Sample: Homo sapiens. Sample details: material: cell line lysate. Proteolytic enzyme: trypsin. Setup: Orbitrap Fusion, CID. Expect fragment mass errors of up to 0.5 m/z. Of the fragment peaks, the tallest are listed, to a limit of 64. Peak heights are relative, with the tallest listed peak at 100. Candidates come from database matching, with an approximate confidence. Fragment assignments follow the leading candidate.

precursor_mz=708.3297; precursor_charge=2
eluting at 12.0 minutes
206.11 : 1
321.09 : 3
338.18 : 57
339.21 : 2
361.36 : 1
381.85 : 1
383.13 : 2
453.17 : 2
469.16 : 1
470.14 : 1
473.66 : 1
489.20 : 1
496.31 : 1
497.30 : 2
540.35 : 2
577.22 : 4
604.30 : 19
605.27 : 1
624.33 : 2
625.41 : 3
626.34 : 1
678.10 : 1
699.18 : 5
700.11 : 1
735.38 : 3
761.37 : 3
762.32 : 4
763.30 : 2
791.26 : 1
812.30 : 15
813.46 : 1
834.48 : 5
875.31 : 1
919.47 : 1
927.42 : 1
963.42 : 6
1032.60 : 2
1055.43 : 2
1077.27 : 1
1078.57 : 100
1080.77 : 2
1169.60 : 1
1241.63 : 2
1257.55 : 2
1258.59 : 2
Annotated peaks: 321.09 [y2-NH3] | 338.18 [y2] | 453.17 [y3] | 604.30 [b3] | 605.27 [b3 13C] | 699.18 [parent-H2O^2] | 735.38 [b4] | 812.30 [y6] | 813.46 [y6 13C] | 834.48 [b5] | 963.42 [b6] | 1078.57 [b7]
Possible peptides:
1. (tmt)-MQDMVEDYR (99%)
Modifications: a TMT 6/10/11-plex tag on the N-terminus; Elemental formula: C56[13C]4H95N14[15N]O20S2; Theoretical neutral mass: 1414.6424 Da; Mass error: +1.7 ppm; Matched intensity: 79%; Bonds covered: 5 of 8; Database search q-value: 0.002; Taxon: Homo sapiens; Peptide ends: one end was not made by the enzyme